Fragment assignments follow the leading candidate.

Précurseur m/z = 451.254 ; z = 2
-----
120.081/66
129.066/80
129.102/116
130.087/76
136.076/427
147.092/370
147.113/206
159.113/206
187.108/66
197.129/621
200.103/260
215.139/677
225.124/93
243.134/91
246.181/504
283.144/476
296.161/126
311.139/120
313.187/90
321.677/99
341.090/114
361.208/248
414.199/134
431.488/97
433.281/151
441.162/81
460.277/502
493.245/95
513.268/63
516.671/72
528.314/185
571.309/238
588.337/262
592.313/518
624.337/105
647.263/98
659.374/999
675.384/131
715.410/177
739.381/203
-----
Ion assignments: 147.11: y1 +K | 246.18: y2 +V | 361.21: y3 +D | 460.28: y4 +V | 588.34: y5 +Q | 659.37: y6 +A | 243.13: b2 +EI | 129.10: y1-H2O | 130.09: y1-NH3 | 571.31: y5-NH3 | 321.68: y6-NH3²⁺ | 225.12: b2-H2O | 296.16: b3-H2O | 215.14: a2 | 200.10: AQ internal | 313.19: IAQ internal | 414.20: AQVD internal
Hits:
- EIAQVDVK | 99%
Modifications: none
Molecular formula: C39H68N10O14
Calculated mass: 900.4916 Da
Backbone bonds with an ion: 6 of 7
From protein: D-3-phosphoglycerate dehydrogenase (serA, A0A916KM34)
Organism: Dehalococcoides mccartyi
Precursor neutral mass: 900.493 Da

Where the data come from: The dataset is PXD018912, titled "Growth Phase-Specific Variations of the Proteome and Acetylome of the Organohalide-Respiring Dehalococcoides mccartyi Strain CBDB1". Organism(s): Dehalococcoides mccartyi CBDB1. Experimental condition: strain: CBDB1; material: cells; medium: carbonate-buffered synthetic medium with acetate, hydrogen and 1,2,3-trichlorobenzene. Proteins were proteolysed with trypsin.